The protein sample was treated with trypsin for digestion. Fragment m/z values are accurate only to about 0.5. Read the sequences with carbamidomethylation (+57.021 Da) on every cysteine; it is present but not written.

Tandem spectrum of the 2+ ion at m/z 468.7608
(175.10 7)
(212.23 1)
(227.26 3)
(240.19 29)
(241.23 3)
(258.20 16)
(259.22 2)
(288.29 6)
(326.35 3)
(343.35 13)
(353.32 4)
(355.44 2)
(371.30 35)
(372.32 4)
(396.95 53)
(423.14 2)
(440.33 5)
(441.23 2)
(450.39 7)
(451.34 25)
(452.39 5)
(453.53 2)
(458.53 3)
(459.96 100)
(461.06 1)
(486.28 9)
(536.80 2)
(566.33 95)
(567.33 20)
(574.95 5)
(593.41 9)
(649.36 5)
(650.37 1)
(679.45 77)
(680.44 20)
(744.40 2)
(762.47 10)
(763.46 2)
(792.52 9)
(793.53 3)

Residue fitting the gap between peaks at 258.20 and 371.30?
That is a gap of 113.10, so it matches leucine or isoleucine (L/I) (residue mass 113.08).

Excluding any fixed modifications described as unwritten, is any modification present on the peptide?
No modifications to list.

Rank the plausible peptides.
GSLLDYLR
Assignment confidence: near certain, 99%
Other contenders: -

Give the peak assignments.
175.10 y1 | 240.19 b3-18 | 258.20 b3 | 288.29 y2 | 343.35 a4 | 353.32 b4-18 | 371.30 b4 | 372.32 b4+i | 396.95 y6^2 | 440.33 y7^2 | 451.34 y3 | 452.39 y3+i | 459.96 precursor-18^2 | 486.28 b5 | 566.33 y4 | 567.33 y4+i | 649.36 b6 | 650.37 b6+i | 679.45 y5 | 680.44 y5+i | 762.47 b7 | 763.46 b7+i | 792.52 y6 | 793.53 y6+i

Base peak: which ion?
m/z 459.96: precursor-18^2, the whole peptide after loss of water.

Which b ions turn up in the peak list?
b3, b4, b5, b6 and b7.

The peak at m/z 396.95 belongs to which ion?
The peak at m/z 396.95 belongs to y6^2, i.e. the last 6 residues (LLDYLR), charge 2+.